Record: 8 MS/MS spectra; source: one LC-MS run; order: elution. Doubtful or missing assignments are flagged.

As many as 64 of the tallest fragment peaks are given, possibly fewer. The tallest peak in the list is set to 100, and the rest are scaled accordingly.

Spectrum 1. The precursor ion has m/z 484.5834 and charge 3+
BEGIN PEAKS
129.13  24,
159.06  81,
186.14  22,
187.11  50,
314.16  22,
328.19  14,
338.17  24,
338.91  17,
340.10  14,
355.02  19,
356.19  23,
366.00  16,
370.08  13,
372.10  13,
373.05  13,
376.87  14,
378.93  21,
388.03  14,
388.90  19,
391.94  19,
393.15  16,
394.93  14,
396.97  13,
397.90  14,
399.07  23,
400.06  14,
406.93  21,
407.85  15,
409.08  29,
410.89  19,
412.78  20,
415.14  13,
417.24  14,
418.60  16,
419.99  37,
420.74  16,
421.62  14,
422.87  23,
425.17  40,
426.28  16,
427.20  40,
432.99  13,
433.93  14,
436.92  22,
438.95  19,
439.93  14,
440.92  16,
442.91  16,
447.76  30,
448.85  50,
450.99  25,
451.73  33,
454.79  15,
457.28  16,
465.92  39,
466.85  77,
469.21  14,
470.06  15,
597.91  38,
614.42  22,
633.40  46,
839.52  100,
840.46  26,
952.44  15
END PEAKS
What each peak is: 614.42 [y6], 839.52 [y8], 952.44 [y9], 597.91 [y12++], 633.40 [y13++], 422.87 [y13+++], 187.11 [b2], 419.99 [b9++], 159.06 [a2], 372.10 [b5 or y7++], 399.07 [y12+++ or y3], 840.46 [y8 13C]
Candidate: DAAGGKLPQGSAHSR
Est. probability: 99%
Precursor error: +0.5 ppm
Observed mass: 1450.728 Da

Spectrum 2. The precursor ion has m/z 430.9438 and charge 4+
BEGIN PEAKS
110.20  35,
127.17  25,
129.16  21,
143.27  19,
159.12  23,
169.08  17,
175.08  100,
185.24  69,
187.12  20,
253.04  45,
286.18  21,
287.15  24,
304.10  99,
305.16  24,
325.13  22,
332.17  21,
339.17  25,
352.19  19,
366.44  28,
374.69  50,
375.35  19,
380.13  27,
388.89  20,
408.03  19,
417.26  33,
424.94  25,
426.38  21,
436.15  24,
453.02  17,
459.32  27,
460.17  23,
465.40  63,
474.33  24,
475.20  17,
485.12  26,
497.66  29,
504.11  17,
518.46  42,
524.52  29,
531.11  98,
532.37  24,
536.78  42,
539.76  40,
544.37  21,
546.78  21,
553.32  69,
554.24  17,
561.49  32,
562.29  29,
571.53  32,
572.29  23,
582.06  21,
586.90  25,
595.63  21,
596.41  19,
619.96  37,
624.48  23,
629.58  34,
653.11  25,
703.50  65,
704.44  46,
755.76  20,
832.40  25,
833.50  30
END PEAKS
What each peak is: 175.08 [y1], 304.10 [y2], 417.26 [y3], 474.33 [y4], 531.11 [y5], 703.50 [y7], 352.19 [y7++], 832.40 [y8], 485.12 [y9++], 571.53 [y11++], 536.78 [y15+++], 595.63 [b11++], 624.48 [b12++], 653.11 [b13++], 286.18 [y2-H2O], 287.15 [y2-NH3], 586.90 [b11-H2O++], 185.24 [a2], 465.40 [y13+++ or b4], 110.20 [imm(H)]
Candidate: IVDHDGDHEGDGGIER
Est. probability: 99%
Precursor error: +0.7 ppm
Observed mass: 1719.746 Da

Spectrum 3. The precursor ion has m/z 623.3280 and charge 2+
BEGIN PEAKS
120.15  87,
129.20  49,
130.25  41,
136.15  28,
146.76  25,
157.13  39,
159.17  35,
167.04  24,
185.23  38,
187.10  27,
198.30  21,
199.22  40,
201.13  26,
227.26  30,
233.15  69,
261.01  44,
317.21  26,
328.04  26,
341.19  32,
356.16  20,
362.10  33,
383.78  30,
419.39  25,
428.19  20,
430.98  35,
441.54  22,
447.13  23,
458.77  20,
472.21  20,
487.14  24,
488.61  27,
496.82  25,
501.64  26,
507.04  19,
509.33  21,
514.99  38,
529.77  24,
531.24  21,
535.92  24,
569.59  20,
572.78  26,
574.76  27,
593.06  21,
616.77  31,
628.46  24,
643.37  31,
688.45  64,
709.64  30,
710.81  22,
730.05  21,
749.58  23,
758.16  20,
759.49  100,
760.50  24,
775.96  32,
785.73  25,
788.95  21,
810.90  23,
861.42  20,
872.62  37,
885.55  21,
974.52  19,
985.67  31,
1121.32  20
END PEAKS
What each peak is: 688.45 [y6], 759.49 [y7], 872.62 [y8], 985.67 [y9], 129.20 [y1-H2O], 356.16 [b3-H2O], 233.15 [a2], 760.50 [y7 13C]
Candidate: EMLLANIDQAK
Est. probability: 99%
Precursor error: -1.6 ppm
Observed mass: 1244.641 Da

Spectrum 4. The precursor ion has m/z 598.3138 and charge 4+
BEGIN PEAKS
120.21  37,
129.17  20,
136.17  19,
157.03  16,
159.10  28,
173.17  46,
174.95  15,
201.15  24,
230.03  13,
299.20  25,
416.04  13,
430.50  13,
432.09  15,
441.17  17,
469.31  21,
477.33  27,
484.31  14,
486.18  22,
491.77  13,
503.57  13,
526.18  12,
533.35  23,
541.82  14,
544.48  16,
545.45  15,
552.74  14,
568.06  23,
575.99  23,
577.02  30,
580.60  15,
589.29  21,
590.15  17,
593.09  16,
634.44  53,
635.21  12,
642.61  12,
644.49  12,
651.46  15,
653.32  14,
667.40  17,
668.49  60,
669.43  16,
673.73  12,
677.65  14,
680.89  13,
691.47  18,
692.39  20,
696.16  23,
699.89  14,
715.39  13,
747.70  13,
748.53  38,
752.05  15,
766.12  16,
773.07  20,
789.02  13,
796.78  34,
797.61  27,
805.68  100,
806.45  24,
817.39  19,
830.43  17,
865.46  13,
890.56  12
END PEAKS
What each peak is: 174.95 [y1], 667.40 [y5], 634.44 [y10++], 748.53 [y12++], 805.68 [y13++], 469.31 [b4], 299.20 [b5++], 668.49 [b6], 159.10 [imm(W)], 669.43 [b6 13C]
Candidate: KNIIQALNDLDWGNKTMM(ox)IR
Est. probability: 50%
Alternatives: KNIIQALNDLDWGNKTM(ox)MIR, probability 35%
The fragments leave the site open.
Observed mass: 2389.226 Da

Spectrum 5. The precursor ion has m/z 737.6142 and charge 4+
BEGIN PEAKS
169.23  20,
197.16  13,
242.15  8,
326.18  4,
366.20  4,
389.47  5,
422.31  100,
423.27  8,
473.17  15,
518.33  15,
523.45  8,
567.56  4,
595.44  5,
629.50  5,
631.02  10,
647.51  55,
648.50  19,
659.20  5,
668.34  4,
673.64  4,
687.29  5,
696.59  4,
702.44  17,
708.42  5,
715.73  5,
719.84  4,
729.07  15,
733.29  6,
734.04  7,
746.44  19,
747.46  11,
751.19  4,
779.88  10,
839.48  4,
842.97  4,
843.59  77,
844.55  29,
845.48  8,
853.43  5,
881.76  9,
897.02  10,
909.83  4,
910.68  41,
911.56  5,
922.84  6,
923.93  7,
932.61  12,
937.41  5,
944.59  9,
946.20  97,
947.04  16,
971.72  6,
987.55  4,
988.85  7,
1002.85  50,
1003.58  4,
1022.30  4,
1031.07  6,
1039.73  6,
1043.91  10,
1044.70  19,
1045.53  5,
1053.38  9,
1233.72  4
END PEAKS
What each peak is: 389.47 [y3], 518.33 [y4], 647.51 [y5], 746.44 [y6], 843.59 [y7], 422.31 [y7++], 944.59 [y8], 473.17 [y8++], 242.15 [b2], 595.44 [b5], 708.42 [b6], 910.68 [b15++], 946.20 [b16++], 631.02 [b16+++], 1002.85 [b17++], 1053.38 [b18++], 702.44 [b18+++], 629.50 [y5-H2O], 1039.73 [y9-H2O], 326.18 [b3-NH3], 648.50 [y5 13C], 747.46 [y6 13C], 844.55 [y7 13C]
Candidate: LQTDHIDVYFMHGFDALTPVEETLR
Est. probability: 99%
Precursor error: +1.9 ppm
Observed mass: 2946.428 Da

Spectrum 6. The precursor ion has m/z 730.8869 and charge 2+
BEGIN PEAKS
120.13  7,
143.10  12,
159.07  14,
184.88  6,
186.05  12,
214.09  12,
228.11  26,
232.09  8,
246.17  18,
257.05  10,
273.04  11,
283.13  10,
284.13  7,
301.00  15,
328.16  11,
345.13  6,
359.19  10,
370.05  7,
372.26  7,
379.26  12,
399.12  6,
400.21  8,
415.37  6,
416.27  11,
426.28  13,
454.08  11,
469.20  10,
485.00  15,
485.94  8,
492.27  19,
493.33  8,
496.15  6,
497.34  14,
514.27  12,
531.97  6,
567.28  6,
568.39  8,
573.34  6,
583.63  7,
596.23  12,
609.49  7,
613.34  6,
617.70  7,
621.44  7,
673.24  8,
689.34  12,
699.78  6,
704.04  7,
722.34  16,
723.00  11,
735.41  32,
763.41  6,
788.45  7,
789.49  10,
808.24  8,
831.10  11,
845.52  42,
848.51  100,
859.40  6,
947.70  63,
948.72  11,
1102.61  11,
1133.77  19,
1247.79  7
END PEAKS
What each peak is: 232.09 [y2], 379.26 [y3], 492.27 [y4], 621.44 [y5], 735.41 [y6], 848.51 [y7], 947.70 [y8], 1133.77 [y9], 567.28 [y9++], 1247.79 [y10], 143.10 [b2], 214.09 [b3], 328.16 [b4], 514.27 [b5], 613.34 [b6], 359.19 [y6-H2O++], 496.15 [b5-H2O], 497.34 [b5-NH3], 596.23 [b6-NH3], 186.05 [a3], 120.13 [imm(F)], 159.07 [imm(W)], 493.33 [y4 13C], 948.72 [y8 13C]
Candidate: AAANWVINELFGR
Est. probability: 99%
Precursor error: +1.4 ppm
Observed mass: 1459.759 Da

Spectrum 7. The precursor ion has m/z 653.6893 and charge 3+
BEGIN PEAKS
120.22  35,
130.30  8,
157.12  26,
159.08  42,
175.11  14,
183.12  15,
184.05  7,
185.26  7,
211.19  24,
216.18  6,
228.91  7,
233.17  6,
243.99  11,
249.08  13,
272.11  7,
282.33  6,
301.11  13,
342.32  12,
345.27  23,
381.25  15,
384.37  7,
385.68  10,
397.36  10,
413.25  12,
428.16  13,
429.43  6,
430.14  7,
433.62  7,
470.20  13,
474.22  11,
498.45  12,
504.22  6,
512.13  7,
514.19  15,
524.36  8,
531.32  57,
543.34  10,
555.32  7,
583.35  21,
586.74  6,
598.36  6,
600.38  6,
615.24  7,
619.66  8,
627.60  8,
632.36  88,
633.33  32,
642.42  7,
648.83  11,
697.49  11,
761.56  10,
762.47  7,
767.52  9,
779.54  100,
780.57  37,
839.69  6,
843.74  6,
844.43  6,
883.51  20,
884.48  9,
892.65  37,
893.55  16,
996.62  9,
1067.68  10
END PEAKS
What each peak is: 175.11 [y1], 345.27 [y3], 474.22 [y4], 531.32 [y5], 632.36 [y6], 779.54 [y7], 892.65 [y8], 839.69 [y16++], 282.33 [b3], 767.52 [b8], 1067.68 [b11], 157.12 [a2 or y1-H2O], 120.22 [imm(F)], 159.08 [imm(W)], 633.33 [y6 13C], 780.57 [y7 13C], 893.55 [y8 13C]
Candidate: ALPLMAGIGGWLFTGEGLR
Est. probability: 99%
Precursor error: +0.7 ppm
Observed mass: 1958.046 Da

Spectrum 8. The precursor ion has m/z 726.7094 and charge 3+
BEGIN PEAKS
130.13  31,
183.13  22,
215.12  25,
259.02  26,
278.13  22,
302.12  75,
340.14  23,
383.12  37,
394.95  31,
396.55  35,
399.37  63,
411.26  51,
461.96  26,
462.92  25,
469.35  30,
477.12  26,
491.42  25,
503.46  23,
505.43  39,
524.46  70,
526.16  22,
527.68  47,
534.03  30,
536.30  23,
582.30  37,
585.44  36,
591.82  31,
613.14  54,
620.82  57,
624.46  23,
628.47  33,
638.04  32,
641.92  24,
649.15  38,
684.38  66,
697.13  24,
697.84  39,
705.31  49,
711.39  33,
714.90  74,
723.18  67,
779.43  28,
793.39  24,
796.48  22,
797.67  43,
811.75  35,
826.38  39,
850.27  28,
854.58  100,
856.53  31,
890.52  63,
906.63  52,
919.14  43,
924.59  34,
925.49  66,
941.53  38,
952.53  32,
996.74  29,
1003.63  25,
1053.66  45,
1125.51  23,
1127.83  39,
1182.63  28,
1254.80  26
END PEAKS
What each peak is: 302.12 [y3], 399.37 [y4], 684.38 [y6], 797.67 [y7], 854.58 [y8], 925.49 [y9], 1125.51 [y11], 1254.80 [y12], 411.26 [b4], 524.46 [b5], 924.59 [b8], 1053.66 [b9], 1182.63 [b10], 591.82 [b10++], 826.38 [b15++], 890.52 [b16++], 779.43 [y7-H2O], 793.39 [b7-H2O], 996.74 [y10 or y18-H2O++]
Candidate: APEILTWLEEAAGLREPPEG
Est. probability: 99%
Precursor error: +2.7 ppm
Observed mass: 2177.106 Da

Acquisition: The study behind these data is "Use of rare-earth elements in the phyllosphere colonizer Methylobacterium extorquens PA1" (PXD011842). Biological source: Methylorubrum extorquens PA1. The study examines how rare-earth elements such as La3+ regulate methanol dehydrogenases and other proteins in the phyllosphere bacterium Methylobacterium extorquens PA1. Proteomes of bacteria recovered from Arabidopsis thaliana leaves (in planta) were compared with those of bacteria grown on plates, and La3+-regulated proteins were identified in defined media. Sample conditions: strain: PA1; material: bacterial cells. Proteolysis was carried out with trypsin. Spectra were recorded on Orbitrap Fusion using HCD fragmentation. MS2 resolution: low (0.5 m/z tolerance).